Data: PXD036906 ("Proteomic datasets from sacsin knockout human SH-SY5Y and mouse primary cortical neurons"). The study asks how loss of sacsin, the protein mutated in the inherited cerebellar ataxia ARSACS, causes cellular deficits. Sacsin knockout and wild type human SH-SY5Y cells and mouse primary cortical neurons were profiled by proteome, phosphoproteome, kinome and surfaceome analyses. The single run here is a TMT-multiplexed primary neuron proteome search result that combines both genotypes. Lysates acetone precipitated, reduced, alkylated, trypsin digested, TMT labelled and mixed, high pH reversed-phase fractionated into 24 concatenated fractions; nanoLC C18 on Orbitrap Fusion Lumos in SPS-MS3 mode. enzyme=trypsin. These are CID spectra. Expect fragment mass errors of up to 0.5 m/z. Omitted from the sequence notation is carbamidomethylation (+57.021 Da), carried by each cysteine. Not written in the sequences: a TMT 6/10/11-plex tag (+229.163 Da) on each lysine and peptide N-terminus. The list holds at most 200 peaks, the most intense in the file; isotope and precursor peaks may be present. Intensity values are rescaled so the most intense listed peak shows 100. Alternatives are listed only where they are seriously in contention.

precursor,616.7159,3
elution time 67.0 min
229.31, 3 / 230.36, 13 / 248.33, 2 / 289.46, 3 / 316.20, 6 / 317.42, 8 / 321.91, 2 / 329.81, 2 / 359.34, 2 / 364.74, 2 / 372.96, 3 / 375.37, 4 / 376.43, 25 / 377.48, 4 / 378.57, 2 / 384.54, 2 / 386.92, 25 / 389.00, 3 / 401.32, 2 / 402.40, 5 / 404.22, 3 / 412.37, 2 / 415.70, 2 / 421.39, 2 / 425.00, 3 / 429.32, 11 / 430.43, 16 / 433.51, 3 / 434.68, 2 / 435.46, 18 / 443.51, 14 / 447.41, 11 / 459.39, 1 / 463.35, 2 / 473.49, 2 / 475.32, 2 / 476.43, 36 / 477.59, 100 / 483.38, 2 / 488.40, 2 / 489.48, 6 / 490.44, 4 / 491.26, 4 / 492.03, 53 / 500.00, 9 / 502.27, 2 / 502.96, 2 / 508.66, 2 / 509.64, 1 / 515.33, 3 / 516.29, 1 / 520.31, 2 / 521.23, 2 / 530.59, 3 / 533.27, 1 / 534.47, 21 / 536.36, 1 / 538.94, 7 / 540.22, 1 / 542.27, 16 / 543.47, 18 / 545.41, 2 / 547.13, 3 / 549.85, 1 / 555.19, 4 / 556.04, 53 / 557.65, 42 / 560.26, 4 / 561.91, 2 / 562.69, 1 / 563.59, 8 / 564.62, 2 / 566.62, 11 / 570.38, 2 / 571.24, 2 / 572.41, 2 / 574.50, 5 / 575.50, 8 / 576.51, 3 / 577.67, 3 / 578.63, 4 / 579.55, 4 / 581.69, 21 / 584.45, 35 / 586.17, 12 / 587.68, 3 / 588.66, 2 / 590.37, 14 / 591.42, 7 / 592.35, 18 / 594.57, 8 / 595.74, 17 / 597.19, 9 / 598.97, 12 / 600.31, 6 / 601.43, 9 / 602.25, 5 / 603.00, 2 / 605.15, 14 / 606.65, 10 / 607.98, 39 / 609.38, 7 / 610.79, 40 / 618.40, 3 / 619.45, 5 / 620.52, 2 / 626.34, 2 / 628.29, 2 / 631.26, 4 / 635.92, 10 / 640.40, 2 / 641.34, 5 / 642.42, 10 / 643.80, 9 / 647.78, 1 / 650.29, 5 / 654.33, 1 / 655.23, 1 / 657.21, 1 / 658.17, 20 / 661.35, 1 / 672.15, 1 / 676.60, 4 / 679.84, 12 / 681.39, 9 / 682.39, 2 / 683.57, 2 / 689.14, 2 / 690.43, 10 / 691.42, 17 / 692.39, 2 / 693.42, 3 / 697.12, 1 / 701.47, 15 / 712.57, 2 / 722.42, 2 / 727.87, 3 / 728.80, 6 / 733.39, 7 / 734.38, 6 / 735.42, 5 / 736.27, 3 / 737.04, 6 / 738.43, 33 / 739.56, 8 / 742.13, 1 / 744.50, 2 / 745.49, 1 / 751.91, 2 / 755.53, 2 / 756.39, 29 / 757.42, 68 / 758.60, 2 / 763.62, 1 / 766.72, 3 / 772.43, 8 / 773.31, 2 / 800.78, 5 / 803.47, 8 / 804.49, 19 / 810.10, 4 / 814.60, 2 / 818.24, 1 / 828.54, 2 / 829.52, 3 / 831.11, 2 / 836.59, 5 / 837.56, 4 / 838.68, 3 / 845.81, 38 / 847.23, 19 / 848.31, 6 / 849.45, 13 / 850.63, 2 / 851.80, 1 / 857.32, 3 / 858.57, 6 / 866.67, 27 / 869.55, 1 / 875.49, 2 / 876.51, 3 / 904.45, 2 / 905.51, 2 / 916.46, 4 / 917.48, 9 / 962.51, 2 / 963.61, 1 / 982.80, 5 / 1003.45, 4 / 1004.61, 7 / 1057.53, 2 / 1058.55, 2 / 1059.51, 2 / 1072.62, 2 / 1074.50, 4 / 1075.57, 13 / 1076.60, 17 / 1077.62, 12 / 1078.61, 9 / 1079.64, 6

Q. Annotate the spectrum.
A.
376.43	y1 +K
447.41	y2 +A
534.47	y3 +S
681.39	y4 +F
738.43	y5 +G
866.67	y6 +Q
1076.60	y8 +PI
386.92	b3++ +KAN
435.46	b4++ +P
982.80	b5 +I
492.03	b5++
556.04	b6++ +Q
584.45	b7++ +G
658.17	b8++ +F
701.47	b9++ +S
429.32	y2-H2O
430.43	y2-NH3
575.50	b7-H2O++
610.79	precursor-H2O+++
377.48	y1 isotope
682.39	y4 isotope
739.56	y5 isotope
1077.62	y8 isotope

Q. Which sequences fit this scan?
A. KANPIQGFSAK (prob. 99%)

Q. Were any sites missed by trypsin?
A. 1, after K1.

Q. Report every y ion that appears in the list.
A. y1, y2, y3, y4, y5, y6 and y8.

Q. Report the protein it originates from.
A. Cytochrome c oxidase subunit 4 isoform 1, mitochondrial (Cox4i1, P19783), residues 149 to 159.